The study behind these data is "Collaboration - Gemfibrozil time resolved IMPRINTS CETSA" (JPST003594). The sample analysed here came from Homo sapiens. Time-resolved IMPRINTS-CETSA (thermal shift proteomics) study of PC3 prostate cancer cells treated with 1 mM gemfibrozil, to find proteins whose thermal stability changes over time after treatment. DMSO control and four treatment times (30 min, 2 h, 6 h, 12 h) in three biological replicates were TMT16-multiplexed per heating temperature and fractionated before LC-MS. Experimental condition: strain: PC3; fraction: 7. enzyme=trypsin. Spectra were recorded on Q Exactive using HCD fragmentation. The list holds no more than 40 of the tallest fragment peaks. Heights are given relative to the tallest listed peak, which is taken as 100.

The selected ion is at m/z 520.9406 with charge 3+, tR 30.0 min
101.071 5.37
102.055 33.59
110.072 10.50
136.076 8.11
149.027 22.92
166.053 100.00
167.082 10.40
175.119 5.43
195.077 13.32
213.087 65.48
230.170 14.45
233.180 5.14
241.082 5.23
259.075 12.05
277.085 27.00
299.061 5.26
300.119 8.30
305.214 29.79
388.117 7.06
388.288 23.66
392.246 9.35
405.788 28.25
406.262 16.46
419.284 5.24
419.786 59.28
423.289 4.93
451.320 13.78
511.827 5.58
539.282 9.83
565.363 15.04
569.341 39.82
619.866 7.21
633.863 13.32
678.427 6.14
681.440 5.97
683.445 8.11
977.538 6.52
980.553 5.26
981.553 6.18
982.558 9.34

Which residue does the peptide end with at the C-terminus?
Methionine, M.

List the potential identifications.
[+304.2071]-TK[+304.2071]PSDEEM[+15.9949], probability 99%

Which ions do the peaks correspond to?
102.055 → imm E
166.053 → y1
277.085 → y2-H2O
300.119 → internal PSD
305.214 → tag ion
406.262 → b1
419.786 → b2²⁺
511.827 → b4²⁺
569.341 → b5²⁺
633.863 → b6²⁺

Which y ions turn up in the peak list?
y1.

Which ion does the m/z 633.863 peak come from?
At m/z 633.863: b6²⁺, corresponding to the first 6 residues (TKPSDE), charge 2+.